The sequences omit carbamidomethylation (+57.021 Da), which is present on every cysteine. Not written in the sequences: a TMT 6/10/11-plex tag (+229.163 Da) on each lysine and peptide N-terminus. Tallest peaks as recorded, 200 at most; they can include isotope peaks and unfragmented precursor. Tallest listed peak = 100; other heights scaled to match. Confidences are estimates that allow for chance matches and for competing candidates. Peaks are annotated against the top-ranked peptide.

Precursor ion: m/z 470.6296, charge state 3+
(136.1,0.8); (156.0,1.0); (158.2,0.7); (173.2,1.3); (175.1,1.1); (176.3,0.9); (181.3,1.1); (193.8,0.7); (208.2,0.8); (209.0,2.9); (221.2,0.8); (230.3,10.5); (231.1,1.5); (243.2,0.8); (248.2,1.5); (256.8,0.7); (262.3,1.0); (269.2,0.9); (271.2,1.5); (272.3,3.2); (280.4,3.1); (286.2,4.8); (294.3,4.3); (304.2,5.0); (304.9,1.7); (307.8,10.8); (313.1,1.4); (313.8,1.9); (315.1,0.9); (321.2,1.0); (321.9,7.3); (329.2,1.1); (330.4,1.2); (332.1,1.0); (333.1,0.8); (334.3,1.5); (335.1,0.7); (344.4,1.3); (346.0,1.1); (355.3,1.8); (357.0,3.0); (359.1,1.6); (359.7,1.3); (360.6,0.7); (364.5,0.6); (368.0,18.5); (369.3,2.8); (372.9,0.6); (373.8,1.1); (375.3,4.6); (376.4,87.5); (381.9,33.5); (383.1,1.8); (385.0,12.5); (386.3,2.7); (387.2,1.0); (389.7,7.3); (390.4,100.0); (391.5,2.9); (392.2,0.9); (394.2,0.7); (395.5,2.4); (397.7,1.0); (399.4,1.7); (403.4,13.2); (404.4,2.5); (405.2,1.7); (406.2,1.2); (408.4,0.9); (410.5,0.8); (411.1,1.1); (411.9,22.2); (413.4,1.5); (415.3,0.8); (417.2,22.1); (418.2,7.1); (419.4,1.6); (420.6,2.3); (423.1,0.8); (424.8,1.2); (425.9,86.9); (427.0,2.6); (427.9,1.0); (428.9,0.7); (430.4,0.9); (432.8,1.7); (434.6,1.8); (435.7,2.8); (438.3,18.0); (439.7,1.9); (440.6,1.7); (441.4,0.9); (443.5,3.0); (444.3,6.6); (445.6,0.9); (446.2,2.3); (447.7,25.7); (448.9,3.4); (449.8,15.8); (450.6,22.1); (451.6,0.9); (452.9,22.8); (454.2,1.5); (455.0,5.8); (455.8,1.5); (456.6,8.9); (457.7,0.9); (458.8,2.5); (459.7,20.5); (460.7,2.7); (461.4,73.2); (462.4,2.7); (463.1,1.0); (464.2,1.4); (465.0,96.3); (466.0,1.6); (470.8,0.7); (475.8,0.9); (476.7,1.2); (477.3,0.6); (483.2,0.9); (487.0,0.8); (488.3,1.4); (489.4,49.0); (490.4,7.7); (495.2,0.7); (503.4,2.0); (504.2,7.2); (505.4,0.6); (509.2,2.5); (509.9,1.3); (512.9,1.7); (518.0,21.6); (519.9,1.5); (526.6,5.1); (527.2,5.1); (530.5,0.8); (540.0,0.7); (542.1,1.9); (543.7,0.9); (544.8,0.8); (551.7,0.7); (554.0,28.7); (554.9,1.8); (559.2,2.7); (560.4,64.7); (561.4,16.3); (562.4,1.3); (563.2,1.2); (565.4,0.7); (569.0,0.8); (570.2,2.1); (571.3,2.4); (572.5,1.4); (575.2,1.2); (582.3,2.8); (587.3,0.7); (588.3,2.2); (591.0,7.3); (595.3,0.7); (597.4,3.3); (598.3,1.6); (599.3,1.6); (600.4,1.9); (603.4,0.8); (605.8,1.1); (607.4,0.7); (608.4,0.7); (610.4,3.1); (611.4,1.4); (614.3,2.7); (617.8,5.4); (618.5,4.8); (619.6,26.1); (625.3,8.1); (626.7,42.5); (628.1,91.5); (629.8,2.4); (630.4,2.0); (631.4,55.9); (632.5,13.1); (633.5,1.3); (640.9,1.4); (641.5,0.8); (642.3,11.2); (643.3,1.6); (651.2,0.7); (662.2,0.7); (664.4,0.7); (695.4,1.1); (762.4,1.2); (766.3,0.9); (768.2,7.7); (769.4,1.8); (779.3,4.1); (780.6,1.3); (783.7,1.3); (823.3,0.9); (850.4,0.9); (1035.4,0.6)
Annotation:
376.4 y1
489.4 y2
560.4 y3
631.4 y4
385.0 y5^2
386.3 b1
571.3 b3
642.3 b4
321.9 b4^2
779.3 b5
390.4 b5^2
425.9 b6^2
461.4 b7^2
518.0 b8^2
625.3 b4-17
417.2 b6-18^2 or b6-17^2
465.0 precursor-18^3
490.4 y2 13C
561.4 y3 13C
632.5 y4 13C
643.3 b4 13C
Top candidate: RGQAHAALK (99%)
Explained intensity: 51%
Bond coverage: 7 of 8
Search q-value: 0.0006
Organism: Paratrimastix pyriformis
Precursor neutral mass: 1408.867 Da

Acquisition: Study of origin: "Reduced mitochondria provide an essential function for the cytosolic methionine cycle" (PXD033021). Source species: Paratrimastix pyriformis. Conditions of this sample: material: cells; tmt channels: differential centrifugation subcellular fractions (LOPIT). The proteins had been digested by trypsin. How were the spectra acquired? On Orbitrap Fusion, using CID. Expect fragment mass errors of up to 0.5 m/z.